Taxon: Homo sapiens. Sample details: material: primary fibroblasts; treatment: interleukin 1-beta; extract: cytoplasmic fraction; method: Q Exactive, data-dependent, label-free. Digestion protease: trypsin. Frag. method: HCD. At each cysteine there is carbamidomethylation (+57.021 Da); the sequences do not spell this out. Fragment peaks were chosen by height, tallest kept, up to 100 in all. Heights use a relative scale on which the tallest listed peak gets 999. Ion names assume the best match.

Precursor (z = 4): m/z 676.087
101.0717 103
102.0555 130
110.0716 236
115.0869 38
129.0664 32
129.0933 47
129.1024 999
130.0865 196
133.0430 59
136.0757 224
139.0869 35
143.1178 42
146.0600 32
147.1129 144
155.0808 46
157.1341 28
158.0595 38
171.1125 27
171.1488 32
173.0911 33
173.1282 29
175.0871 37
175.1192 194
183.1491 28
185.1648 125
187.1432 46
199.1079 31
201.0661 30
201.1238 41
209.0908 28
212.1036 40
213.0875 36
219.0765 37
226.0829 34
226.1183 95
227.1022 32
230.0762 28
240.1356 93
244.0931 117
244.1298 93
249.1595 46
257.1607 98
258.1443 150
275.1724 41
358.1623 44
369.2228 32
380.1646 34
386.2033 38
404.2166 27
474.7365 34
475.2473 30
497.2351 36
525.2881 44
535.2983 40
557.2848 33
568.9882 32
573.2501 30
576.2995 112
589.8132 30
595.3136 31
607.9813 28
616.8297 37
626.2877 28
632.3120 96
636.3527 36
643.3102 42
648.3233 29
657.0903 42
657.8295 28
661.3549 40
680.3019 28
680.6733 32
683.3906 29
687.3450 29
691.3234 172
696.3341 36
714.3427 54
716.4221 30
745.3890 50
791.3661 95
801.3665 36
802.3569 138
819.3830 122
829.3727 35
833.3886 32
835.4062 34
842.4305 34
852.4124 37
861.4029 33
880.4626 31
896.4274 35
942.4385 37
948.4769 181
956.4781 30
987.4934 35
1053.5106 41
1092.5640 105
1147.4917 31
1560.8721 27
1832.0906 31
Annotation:
Q immonium: 101.0717
E immonium: 102.0555
y1-H2O: 129.1024
y1-NH3: 130.0865
y1: 147.1129
b2-H2O: 226.1183
b2-NH3: 227.1022
b2: 244.1298
y2-H2O: 257.1607
y2-NH3: 258.1443
y2: 275.1724
internal-IDE: 358.1623
y3-H2O: 386.2033
y3: 404.2166
y4: 475.2473
b5-NH3: 497.2351
b15+++: 557.2848
y5: 576.2995
b6-NH3: 626.2877
b6: 643.3102
b12-NH3++: 648.3233
y6: 691.3234
b7-H2O: 696.3341
b7: 714.3427
y7-H2O: 801.3665
y7-NH3: 802.3569
y7: 819.3830
b8: 842.4305
b23+++: 852.4124
b10-NH3: 1053.5106
Peptide call: KN[Deamidated]GVNEAKIDEIKNDNVQDTAEQK
How sure: very strong, 99%
PTMs: deamidation on N2
Monoisotopic mass: 2700.3202 Da
Organism: Homo sapiens
Residues whose order the peaks leave open: K1-N2, G3-E6, I9-D15, N16-V17